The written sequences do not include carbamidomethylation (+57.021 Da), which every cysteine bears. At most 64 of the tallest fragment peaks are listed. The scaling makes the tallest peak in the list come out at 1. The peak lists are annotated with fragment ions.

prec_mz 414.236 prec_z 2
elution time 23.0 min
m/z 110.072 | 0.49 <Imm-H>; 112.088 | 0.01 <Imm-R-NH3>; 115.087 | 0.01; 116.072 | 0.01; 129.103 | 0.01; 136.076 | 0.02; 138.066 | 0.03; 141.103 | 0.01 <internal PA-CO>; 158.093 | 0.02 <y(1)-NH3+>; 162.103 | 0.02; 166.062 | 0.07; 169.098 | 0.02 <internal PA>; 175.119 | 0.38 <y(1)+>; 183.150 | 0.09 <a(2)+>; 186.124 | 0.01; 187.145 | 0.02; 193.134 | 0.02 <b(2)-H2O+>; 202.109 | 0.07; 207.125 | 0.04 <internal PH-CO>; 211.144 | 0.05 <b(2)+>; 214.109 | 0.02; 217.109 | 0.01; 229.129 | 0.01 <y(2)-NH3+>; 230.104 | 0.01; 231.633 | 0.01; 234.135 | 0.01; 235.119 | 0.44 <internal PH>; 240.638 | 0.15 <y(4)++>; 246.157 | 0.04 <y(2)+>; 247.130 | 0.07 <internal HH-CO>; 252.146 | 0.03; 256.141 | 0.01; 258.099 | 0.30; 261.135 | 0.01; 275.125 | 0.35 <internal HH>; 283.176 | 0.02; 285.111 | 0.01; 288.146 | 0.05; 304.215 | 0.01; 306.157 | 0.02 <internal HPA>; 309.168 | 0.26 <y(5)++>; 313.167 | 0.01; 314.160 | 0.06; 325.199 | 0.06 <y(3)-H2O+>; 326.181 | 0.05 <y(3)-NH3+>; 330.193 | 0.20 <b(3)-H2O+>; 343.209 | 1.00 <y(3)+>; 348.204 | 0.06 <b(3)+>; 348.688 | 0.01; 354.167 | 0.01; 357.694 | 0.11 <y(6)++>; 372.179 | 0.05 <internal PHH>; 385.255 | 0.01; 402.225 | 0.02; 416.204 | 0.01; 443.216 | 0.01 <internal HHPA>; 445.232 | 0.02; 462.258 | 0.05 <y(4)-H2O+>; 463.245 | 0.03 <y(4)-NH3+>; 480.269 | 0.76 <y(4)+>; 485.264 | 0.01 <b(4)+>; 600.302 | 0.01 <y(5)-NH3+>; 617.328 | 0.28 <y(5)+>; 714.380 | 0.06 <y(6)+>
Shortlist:
  LPHHPAR [0.99]
Modifications: none
Monoisotopic mass: 826.4562 Da
Intensity explained: 85%
Bond coverage: 6 of 6
Protein: Acid-sensing ion channel 1 (ASIC1, P78348)
Residues: 514-520
Organism: Homo sapiens
Neutral mass: 826.457 Da
Stretches of unproven order: none

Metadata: Organism: Homo sapiens. Ions fragmented via HCD.